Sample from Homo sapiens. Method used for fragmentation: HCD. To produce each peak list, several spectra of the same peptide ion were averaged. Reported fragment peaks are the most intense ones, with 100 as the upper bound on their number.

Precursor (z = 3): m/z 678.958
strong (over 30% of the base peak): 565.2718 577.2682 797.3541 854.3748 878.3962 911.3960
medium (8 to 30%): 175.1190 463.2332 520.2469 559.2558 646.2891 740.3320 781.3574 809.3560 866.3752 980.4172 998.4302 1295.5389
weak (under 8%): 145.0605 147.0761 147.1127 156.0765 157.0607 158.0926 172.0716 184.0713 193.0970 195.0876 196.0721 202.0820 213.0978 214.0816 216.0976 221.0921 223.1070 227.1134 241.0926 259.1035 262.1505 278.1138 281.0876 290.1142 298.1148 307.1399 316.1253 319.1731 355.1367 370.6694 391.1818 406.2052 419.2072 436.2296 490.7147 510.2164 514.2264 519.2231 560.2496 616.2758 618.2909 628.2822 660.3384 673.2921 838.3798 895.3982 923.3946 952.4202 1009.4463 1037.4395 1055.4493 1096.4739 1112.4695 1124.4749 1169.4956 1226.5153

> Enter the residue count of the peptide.
25 residues in total.

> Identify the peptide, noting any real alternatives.
SRGGSGGSYGGGGSGGGYGGGSGSR [secure]

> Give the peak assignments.
577.2682 [y7+], 911.3960 [y11+], 797.3541 [y9+], 854.3748 [y10+], 646.2891 [b8+], 520.2469 [y6+], 866.3752 [b10+], 998.4302 [y12+], 740.3320 [y8+], 809.3560 [b9+], 980.4172 [b12+], 559.2558 [b7+], 781.3574 [a9+], 1295.5389 [b17+], 175.1190 [y1+], 1037.4395 [b13+], 923.3946 [b11+], 628.2822 [b8-H2O+], 618.2909 [a8+], 1055.4493 [y13+], 193.0970 [internal-YG-CO], 1226.5153 [y16+], 145.0605 [internal-GS], 952.4202 [a12+], 319.1731 [y3+], 838.3798 [a10+], 202.0820 [internal-GGS], 1096.4739 [a14+], 184.0713 [internal-GGS-H2O], 895.3982 [a11+], 1124.4749 [b14+], 259.1035 [internal-GGSG], 510.2164 [b13-H2O++], 1169.4956 [y15+], 221.0921 [internal-YG], 1112.4695 [y14+], 1009.4463 [a13+], 406.2052 [y4+], 519.2231 [b13++], 560.2496 [b7+ 13C], 172.0716 [internal-GGG], 158.0926 [y1-NH3+], 370.6694 [y8++], 227.1134 [b2-NH3+], 278.1138 [internal-YGG], 262.1505 [y2+], 490.7147 [b12++]

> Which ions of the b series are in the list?
b7, b8, b9, b10, b11, b12, b13, b14 and b17.

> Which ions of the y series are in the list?
y1, y2, y3, y4, y6, y7, y8, y9, y10, y11, y12, y13, y14, y15 and y16.

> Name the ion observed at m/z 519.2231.
The peak at m/z 519.2231 is assigned to b13++, which represents the first 13 residues (SRGGSGGSYGGGG), charge 2+.

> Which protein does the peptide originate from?
Keratin, type I cytoskeletal 9 (KRT9, P35527), residues 489 to 513.